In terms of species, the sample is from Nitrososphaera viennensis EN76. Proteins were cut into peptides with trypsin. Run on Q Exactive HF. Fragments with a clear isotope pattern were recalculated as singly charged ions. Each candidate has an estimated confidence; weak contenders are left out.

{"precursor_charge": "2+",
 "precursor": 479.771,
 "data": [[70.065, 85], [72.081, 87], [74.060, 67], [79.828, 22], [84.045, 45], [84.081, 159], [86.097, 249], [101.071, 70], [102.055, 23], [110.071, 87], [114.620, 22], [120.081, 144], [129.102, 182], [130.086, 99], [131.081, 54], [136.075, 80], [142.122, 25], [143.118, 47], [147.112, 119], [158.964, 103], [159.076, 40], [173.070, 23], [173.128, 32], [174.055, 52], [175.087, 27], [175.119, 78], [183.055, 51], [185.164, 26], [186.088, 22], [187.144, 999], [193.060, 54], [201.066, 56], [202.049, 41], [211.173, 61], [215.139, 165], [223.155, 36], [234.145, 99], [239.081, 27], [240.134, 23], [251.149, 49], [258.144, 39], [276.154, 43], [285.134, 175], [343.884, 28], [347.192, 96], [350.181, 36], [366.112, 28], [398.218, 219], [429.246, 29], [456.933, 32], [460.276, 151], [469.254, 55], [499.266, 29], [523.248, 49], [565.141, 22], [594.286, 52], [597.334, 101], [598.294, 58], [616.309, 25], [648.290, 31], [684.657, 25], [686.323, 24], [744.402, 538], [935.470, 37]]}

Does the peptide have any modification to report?
None to report.

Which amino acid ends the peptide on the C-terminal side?
The residue is lysine (K).

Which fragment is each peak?
147.112 y1 +K; 276.154 y2 +E; 347.192 y3 +A; 460.276 y4 +I; 597.334 y5 +H; 744.402 y6 +F; 429.246 y7++ +I; 215.139 b2 +TI; 499.266 b4 +FH; 129.102 y1-H2O; 130.086 y1-NH3; 258.144 y2-H2O; 74.060 a1; 187.144 a2; 223.155 internal HI-CO; 251.149 internal HI; 285.134 internal FH; 398.218 internal IFH; 469.254 internal FHIA; 84.045 Imm-E-H2O; 84.081 Imm-K-NH3; 86.097 Imm-L/I; 102.055 Imm-E; 110.071 Imm-H; 120.081 Imm-F

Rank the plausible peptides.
{"TIFHIAEK": 0.99}

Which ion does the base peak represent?
It is a2 at m/z 187.144: the first 2 residues (TI), charge 1+, minus CO.

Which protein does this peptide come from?
AAA family ATPase, CDC48 subfamily protein (cdc48-6, A0A060HU21), residues 157 to 164.